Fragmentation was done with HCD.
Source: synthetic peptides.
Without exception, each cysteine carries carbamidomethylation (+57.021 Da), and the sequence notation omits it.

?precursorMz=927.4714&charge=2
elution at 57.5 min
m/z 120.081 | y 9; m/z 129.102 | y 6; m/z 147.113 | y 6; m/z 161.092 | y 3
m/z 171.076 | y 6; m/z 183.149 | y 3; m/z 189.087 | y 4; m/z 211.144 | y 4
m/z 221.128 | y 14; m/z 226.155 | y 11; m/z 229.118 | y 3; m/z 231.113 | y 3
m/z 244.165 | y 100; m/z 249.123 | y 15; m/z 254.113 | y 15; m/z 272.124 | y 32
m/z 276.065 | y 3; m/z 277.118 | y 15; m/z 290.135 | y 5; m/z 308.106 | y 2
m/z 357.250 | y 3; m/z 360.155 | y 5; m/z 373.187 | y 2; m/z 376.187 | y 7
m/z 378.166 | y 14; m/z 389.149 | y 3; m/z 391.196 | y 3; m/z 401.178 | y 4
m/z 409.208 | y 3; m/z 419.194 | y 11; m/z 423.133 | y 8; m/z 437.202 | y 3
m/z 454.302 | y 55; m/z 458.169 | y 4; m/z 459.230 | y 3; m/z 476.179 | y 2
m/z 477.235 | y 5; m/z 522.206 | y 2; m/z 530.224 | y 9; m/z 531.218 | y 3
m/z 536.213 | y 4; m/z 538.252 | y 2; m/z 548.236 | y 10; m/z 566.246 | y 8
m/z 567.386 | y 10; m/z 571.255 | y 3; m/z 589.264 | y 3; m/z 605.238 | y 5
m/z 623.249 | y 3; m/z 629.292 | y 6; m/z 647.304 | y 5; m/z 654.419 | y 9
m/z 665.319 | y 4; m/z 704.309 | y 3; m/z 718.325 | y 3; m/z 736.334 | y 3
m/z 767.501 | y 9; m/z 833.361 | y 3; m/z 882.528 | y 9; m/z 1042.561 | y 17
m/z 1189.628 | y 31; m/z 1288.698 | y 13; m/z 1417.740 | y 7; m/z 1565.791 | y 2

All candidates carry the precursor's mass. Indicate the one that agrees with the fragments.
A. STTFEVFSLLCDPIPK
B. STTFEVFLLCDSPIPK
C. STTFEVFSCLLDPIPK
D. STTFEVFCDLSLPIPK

D. Count of matched b and y ions: 13 for A, 13 for B, 13 for C and 17 for D.

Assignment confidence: 99%
Peak labels:
120.081,immonium F
129.102,y1-H2O
147.113,y1
161.092,a2
171.076,b2-H2O
183.149,internal LP-CO
189.087,b2
211.144,internal LP
221.128,internal TF-CO
226.155,y2-H2O
229.118,internal EV
231.113,internal TF-H2O
244.165,y2
249.123,internal TF
272.124,b3-H2O
276.065,internal CD
277.118,internal FE
290.135,b3
308.106,internal FC
357.250,y3
360.155,internal TFE-H2O
376.187,internal FEV
378.166,internal TFE
389.149,internal CDL
409.208,a4
419.194,b4-H2O
423.133,internal FCD
437.202,b4
454.302,y4
476.179,internal CDLS
477.235,internal TFEV
538.252,a5
548.236,b5-H2O
566.246,b5
567.386,y5
647.304,b6-H2O
654.419,y6
665.319,b6
767.501,y7
882.528,y8
1042.561,y9
1189.628,y10
1288.698,y11
1417.740,y12